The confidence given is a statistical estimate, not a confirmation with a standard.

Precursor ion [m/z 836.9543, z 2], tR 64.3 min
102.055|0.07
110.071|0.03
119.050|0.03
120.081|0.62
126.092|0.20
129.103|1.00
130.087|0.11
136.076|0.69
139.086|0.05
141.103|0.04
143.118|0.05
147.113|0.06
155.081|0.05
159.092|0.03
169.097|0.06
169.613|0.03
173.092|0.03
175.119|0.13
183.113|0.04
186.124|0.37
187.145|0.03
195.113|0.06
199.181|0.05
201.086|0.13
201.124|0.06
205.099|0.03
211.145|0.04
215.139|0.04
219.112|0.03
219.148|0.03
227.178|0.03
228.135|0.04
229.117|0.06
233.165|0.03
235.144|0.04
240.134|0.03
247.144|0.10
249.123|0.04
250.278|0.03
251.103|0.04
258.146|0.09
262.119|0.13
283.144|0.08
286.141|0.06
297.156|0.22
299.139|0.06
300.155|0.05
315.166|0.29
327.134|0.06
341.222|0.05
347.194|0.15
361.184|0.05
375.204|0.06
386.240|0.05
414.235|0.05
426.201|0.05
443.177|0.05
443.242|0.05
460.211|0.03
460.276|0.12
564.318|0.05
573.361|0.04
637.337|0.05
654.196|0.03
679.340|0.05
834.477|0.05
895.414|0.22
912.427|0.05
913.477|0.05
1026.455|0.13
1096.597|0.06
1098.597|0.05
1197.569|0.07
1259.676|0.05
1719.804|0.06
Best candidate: GKEVYYVFNLLAEK (likely); else GKEVYYVFNILAEK (unlikely)
The I/L forms fit the peaks equally well.
Ion assignments (top candidate): [(147.113, "y1"), (347.194, "y3"), (460.276, "y4"), (573.361, "y5"), (834.477, "y7"), (1096.597, "y9"), (1259.676, "y10"), (186.124, "b2"), (315.166, "b3"), (414.235, "b4"), (129.103, "y1-H2O"), (130.087, "y1-NH3"), (258.146, "y2-H2O"), (169.097, "b2-NH3"), (297.156, "b3-H2O"), (386.240, "a4"), (173.092, "internal AE-CO"), (201.086, "internal AE"), (201.124, "internal EV-CO"), (219.148, "internal VF-CO"), (228.135, "internal NL"), (229.117, "internal EV"), (247.144, "internal VF"), (262.119, "internal FN"), (299.139, "internal YY-CO"), (327.134, "internal YY"), (361.184, "internal VFN"), (375.204, "internal FNL"), (426.201, "internal VYY"), (102.055, "Imm-E"), (120.081, "Imm-F"), (136.076, "Imm-Y")]

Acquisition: Conditions of this sample: material: cell pellet. Protease: trypsin. Tandem mass spectra were obtained on Q Exactive.